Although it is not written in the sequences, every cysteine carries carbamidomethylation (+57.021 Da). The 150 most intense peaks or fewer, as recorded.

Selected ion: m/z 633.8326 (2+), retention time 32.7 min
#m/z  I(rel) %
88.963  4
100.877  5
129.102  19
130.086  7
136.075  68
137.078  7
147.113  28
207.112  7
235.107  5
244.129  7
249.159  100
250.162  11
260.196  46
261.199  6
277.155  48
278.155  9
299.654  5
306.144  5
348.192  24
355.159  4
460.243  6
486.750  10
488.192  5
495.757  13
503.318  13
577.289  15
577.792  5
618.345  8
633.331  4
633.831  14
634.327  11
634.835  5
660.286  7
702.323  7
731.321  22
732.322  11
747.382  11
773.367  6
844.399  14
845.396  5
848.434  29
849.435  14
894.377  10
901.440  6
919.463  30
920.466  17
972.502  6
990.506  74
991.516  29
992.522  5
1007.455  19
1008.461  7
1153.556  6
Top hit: LYAATEDKDIK [99%]
Modifications: none; Calculated mass: 1265.6503 Da; Precursor mass error: +0.2 ppm; Share of listed intensity explained: 86%; Backbone bonds with an ion: 9 of 10; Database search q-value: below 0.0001; Protein: Non-homologous end joining protein Ku (ku, A0ABN3Z7J4); Measured neutral mass: 1265.651 Da; Order not shown by the fragments: K8-D9
Peak identities:
129.102 → y1-H2O+
130.086 → y1-NH3+
136.075 → imm Y
137.078 → imm Y isotope
147.113 → y1+
207.112 → int(YA-CO)
235.107 → int(YA)
244.129 → int(DK)
249.159 → a2+
250.162 → a2+ isotope
260.196 → y2+
261.199 → y2+ isotope
277.155 → b2+
278.155 → b2+ isotope
306.144 → int(YAA)
348.192 → b3+
460.243 → y8++
486.750 → y9-H2O++
495.757 → y9++
503.318 → y4+
577.289 → y10++
577.792 → y10++ isotope
618.345 → y5+
633.831 → parent++
634.327 → parent++ isotope
747.382 → y6+
848.434 → y7+
849.435 → y7+ isotope
919.463 → y8+
920.466 → y8+ isotope
972.502 → y9-H2O+
990.506 → y9+
991.516 → y9+ isotope
992.522 → y9+ 2nd isotope
1007.455 → b9+
1008.461 → b9+ isotope
1153.556 → y10+

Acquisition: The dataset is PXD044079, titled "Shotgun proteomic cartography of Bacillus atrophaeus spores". Origin (species): Bacillus atrophaeus ATCC 9372. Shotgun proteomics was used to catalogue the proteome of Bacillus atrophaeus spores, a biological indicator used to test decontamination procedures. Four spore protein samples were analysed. Recorded for this sample: strain: ATCC 9372; material: spores; extract: SDS-PAGE single band, trypsin digest. Cleavage enzyme: trypsin. The data come from Q Exactive HF.